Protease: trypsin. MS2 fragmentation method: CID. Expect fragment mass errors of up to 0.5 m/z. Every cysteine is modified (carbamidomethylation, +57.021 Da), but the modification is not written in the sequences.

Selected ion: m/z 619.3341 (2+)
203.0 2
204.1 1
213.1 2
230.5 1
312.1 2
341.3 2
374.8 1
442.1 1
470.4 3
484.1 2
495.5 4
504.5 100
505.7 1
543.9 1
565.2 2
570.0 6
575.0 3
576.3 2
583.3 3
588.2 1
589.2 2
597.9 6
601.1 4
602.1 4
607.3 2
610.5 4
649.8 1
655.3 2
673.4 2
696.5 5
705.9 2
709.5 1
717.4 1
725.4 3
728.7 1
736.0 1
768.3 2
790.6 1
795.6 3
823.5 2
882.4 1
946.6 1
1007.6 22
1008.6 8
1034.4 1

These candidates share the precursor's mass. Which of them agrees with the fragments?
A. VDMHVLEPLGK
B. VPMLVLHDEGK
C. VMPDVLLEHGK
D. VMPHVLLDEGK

The peptide is VMPDVLLEHGK (C).

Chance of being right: 99%
Peak assignments: 213.1 -> b2-H2O, 470.4 -> y4, 495.5 -> y9-H2O++, 504.5 -> y9++, 570.0 -> y10++, 583.3 -> y5, 610.5 -> parent-H2O++, 655.3 -> b6, 696.5 -> y6, 795.6 -> y7, 1007.6 -> y9, 1008.6 -> y9 iso1